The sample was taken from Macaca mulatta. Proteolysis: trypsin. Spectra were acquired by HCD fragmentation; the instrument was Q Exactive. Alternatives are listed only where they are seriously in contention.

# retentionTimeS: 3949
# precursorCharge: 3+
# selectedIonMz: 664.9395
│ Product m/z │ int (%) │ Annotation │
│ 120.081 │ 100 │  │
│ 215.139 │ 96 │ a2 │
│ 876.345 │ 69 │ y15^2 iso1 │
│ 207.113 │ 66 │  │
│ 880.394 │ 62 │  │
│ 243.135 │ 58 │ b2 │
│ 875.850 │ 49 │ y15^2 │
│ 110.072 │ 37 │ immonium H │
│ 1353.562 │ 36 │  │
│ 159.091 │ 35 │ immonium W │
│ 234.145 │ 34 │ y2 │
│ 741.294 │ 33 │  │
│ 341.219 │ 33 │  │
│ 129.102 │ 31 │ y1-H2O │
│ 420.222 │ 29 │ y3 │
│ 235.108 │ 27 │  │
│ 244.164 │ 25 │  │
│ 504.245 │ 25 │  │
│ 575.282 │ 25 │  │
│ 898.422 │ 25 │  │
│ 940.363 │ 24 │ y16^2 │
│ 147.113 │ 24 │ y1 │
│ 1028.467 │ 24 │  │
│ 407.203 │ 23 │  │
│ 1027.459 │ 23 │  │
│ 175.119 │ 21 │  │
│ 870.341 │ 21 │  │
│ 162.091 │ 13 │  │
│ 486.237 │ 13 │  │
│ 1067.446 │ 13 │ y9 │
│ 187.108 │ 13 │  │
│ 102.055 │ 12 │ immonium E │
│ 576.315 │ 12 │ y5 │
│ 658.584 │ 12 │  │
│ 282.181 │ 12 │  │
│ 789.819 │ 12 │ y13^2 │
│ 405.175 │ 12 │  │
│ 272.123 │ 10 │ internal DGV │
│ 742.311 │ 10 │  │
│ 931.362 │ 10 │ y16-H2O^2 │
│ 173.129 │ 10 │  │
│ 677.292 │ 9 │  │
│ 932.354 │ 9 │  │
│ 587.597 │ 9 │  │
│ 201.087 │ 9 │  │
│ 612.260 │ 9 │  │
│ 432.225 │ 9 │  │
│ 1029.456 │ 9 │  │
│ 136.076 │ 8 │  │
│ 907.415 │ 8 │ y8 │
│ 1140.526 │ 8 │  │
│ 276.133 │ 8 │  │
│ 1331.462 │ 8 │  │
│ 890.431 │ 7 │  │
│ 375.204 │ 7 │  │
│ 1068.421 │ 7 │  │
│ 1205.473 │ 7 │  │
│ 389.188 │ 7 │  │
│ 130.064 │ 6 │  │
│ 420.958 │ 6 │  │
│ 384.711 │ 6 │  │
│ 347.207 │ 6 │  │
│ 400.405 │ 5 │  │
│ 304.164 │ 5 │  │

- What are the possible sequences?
  IEGDNEMHC[Carbamidomethyl]SEDGVWSK
Reliability: secure, 99%

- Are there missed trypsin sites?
  No.

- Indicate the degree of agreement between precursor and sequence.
  -1.1 ppm, based on a calculated m/z of 664.9403.

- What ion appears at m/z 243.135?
  The peak at m/z 243.135 comes from b2, that is, the first 2 residues (IE), charge 1+.